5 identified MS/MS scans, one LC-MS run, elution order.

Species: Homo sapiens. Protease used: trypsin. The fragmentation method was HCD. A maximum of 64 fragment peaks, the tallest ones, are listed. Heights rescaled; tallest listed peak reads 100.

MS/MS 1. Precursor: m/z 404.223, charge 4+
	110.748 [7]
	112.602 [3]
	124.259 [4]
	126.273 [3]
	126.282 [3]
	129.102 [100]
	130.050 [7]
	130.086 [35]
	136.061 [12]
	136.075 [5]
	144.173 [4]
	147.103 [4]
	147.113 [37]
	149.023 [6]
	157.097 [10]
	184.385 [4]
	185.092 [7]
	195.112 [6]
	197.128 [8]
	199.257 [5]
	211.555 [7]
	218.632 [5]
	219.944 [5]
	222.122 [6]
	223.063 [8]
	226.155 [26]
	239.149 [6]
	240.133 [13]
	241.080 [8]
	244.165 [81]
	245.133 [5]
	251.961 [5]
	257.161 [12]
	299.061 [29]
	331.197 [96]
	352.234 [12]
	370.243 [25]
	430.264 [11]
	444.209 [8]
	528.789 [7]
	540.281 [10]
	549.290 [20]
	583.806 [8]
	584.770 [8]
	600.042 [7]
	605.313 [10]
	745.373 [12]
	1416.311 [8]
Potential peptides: {"KQIEELKGQ(deam)EVSPK": "99%"}
Chemical formula: C70H120N18O25 | Intensity explained: 71% | Protein: Ubiquitin carboxyl-terminal hydrolase isozyme L1 (UCHL1, P09936) | Taxon: Homo sapiens | Neutral mass: 1612.863 Da
Annotated peaks: 129.102 is y1-H2O; 130.086 is y1-NH3; 147.113 is y1; 157.097 is y3-H2O 2+; 185.092 is int. SP; 226.155 is y2-H2O; 239.149 is b2-H2O; 240.133 is b2-NH3; 244.165 is y2; 257.161 is b2; 331.197 is y3; 352.234 is b3-H2O; 370.243 is b3; 430.264 is y4; 444.209 is int. KGQ(deam)E; 549.290 is y10-H2O 2+; 583.806 is b10-H2O 2+; 745.373 is y7

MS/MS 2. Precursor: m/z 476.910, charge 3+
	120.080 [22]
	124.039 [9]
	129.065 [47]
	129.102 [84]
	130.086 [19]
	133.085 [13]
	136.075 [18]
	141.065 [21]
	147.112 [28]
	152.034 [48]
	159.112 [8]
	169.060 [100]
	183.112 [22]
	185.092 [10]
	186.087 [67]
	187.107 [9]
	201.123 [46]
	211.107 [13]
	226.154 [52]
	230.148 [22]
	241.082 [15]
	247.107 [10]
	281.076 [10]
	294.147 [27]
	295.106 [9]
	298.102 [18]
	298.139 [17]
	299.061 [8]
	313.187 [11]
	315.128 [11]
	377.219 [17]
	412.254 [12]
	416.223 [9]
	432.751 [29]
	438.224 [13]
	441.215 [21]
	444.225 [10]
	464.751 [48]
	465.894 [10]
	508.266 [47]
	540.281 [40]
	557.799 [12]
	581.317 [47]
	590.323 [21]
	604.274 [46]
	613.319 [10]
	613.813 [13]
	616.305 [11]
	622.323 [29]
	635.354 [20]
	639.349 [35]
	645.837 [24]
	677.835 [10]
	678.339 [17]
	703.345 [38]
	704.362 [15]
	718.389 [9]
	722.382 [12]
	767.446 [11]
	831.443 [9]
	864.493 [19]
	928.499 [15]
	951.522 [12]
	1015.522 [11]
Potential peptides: {"GQEVSPKVYFM(ox)K": "99%"}
Chemical formula: C65H101N15O19S | Intensity explained: 71% | Protein: Ubiquitin carboxyl-terminal hydrolase isozyme L1 (UCHL1, P09936) | Taxon: Homo sapiens | Neutral mass: 1427.708 Da
Annotated peaks: 120.080 is imm. F; 129.102 is y1-H2O; 130.086 is y1-NH3; 136.075 is imm. Y; 147.112 is y1; 159.112 is int. VS-CO; 169.060 is b2-NH3; 185.092 is int. SP; 186.087 is b2; 187.107 is int. VS; 226.154 is int. PK; 230.148 is y2-CH4SO; 294.147 is y2; 298.102 is b3-NH3; 313.187 is int. SPK; 315.128 is b3; 377.219 is y3-CH4SO; 412.254 is int. VSPK; 416.223 is y6 2+; 432.751 is y7-CH4SO 2+; 441.215 is y3; 464.751 is y7 2+; 508.266 is y8 2+; 540.281 is y4-CH4SO; 557.799 is y9 2+; 590.323 is y10-CH4SO 2+; 604.274 is y4; 613.319 is y10-H2O 2+; 613.813 is y10-NH3 2+; 622.323 is y10 2+; 635.354 is int. PKVYF; 639.349 is y5-CH4SO; 677.835 is y11-NH3 2+; 678.339 is y11-NH3 2+ 13C; 703.345 is y5; 767.446 is y6-CH4SO; 831.443 is y6; 864.493 is y7-CH4SO; 928.499 is y7; 951.522 is y8-CH4SO; 1015.522 is y8

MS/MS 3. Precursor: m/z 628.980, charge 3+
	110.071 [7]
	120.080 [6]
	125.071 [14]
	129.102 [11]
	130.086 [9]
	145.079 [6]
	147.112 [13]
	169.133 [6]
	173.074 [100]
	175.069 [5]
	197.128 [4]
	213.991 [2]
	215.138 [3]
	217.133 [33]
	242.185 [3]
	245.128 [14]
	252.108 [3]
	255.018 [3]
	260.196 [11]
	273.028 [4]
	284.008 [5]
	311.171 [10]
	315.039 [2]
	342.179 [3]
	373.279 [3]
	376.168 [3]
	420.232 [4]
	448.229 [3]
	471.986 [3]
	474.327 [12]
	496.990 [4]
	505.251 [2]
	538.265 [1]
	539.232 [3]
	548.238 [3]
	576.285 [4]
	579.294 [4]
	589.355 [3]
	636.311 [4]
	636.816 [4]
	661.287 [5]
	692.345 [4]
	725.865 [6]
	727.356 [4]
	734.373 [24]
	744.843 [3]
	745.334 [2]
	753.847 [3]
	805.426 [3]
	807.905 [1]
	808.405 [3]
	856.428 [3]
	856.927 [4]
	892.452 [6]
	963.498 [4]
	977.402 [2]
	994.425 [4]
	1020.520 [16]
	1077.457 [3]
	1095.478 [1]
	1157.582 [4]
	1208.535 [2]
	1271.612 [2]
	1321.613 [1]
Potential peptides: {"(ac)-MPFPVNHGASSEDTLLK": "90%"}
Chemical formula: C83H129N21O27S | Intensity explained: 43% | Protein: Ubiquitin carboxyl-terminal hydrolase isozyme L1 (UCHL1, P09936) | Taxon: Homo sapiens | Neutral mass: 1883.918 Da
Annotated peaks: 110.071 is imm. H; 120.080 is imm. F; 129.102 is y1-H2O; 130.086 is y1-NH3; 147.112 is y1; 242.185 is y2-H2O; 260.196 is y2; 311.171 is int. PVN; 342.179 is int. PFP; 373.279 is y3; 448.229 is int. PVNH; 474.327 is y4; 505.251 is int. PVNHG; 576.285 is int. PVNHGA; 579.294 is y11 2+; 589.355 is y5; 636.311 is y12 2+; 636.816 is y12 2+ 13C; 692.345 is int. PFPVNH; 725.865 is y14-NH3 2+; 734.373 is y14 2+; 805.426 is y7; 807.905 is y15 2+; 856.428 is y16 2+; 856.927 is y16 2+ 13C; 892.452 is y8; 963.498 is y9; 1020.520 is y10; 1157.582 is y11; 1271.612 is y12

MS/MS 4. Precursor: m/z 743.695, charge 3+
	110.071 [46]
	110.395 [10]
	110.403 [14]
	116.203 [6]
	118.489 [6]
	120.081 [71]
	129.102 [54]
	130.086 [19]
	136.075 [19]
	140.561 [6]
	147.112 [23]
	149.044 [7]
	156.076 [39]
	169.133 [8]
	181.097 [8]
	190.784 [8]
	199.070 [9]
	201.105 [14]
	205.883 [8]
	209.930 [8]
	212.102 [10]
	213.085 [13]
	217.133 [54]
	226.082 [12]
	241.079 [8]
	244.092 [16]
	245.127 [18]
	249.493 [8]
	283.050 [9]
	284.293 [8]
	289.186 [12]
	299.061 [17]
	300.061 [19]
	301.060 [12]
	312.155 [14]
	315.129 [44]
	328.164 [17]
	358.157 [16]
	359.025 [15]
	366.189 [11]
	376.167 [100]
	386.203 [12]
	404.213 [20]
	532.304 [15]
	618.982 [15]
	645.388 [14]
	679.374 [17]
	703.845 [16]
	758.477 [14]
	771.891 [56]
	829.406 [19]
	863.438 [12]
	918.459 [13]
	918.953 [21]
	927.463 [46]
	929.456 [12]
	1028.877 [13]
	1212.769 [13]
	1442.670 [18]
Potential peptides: {"MPFPVN(deam)HGASSEDTLLKDAAK": "90%"}
Chemical formula: C97H153N25O33S | Intensity explained: 58% | Protein: Ubiquitin carboxyl-terminal hydrolase isozyme L1 (UCHL1, P09936) | Taxon: Homo sapiens | Neutral mass: 2228.063 Da
Annotated peaks: 110.071 is imm. H; 120.081 is imm. F; 129.102 is y1-H2O; 130.086 is y1-NH3; 147.112 is y1; 201.105 is a2; 217.133 is int. PF-CO; 245.127 is int. PF; 289.186 is y3; 312.155 is int. PVN(deam); 358.157 is b3-H2O; 376.167 is b3; 386.203 is y4-H2O; 404.213 is y4; 532.304 is y5; 645.388 is y6; 758.477 is y7; 771.891 is y15 2+; 829.406 is y16 2+; 918.459 is y18-H2O 2+; 918.953 is y18-NH3 2+; 927.463 is y18 2+

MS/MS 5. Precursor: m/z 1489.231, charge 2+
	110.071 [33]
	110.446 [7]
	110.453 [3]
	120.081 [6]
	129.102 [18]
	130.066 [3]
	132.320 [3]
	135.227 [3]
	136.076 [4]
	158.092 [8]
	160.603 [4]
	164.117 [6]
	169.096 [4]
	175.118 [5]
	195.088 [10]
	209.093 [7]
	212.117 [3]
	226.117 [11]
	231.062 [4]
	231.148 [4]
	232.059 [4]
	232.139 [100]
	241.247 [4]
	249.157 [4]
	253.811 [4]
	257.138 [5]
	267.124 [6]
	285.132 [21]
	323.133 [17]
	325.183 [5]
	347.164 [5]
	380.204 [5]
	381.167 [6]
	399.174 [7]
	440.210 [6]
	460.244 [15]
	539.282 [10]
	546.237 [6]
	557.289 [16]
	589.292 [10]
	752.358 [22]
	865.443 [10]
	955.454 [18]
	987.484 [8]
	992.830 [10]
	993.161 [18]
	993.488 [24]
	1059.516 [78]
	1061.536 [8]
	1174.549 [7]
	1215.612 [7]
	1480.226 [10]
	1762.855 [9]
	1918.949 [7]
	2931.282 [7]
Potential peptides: {"VDDKVNFHFILFNNVDGHLYELDGR picked at isotope +1": "85%"}
Chemical formula: C136H198N36O40 | Intensity explained: 64% | Protein: Ubiquitin carboxyl-terminal hydrolase isozyme L1 (UCHL1, P09936) | Taxon: Homo sapiens | Neutral mass: 2976.447 Da (M+1 peak)
Annotated peaks: 110.071 is imm. H; 120.081 is imm. F; 136.076 is imm. Y; 158.092 is y1-NH3; 175.118 is y1; 195.088 is int. GH; 231.062 is int. DD; 232.139 is y2; 257.138 is int. FH-CO; 285.132 is int. FH; 347.164 is y3; 399.174 is int. NFH; 440.210 is b4-H2O; 460.244 is y4; 539.282 is b5-H2O; 557.289 is b5; 589.292 is y5; 752.358 is y6; 865.443 is y7; 955.454 is b8; 1059.516 is y9; 1174.549 is y10; 1215.612 is b10; 1480.226 is precursor-NH3 2+